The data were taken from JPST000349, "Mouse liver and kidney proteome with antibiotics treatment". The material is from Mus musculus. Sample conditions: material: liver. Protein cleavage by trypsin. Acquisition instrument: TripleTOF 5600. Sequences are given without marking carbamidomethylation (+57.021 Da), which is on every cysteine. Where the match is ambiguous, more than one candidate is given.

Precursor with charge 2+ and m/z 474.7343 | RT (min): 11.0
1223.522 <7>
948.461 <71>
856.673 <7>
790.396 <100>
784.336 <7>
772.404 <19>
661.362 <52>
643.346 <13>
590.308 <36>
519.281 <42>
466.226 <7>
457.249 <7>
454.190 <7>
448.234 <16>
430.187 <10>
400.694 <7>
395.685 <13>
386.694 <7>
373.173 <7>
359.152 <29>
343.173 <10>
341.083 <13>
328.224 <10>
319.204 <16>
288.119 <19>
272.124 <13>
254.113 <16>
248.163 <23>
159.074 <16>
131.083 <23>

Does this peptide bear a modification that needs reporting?
Negative.

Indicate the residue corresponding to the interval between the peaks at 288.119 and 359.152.
With a residue mass of 71.037, alanine (A) matches the gap of 71.033.

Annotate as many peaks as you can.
[(248.163, "y2 +TK"), (448.234, "y4 +EA"), (519.281, "y5 +A"), (590.308, "y6 +A"), (661.362, "y7 +A"), (790.396, "y8 +E"), (159.074, "b2 +SA"), (288.119, "b3 +E"), (359.152, "b4 +A"), (430.187, "b5 +A"), (643.346, "y7-H2O"), (386.694, "y8-H2O^2"), (784.336, "b9-H2O"), (131.083, "a2"), (466.226, "precursor-NH3^2"), (948.461, "precursor"), (254.113, "internal-AEA-H2O"), (272.124, "internal-AEA")]

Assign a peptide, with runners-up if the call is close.
SAEAAAEATK 99%

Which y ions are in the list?
y2, y4, y5, y6, y7 and y8.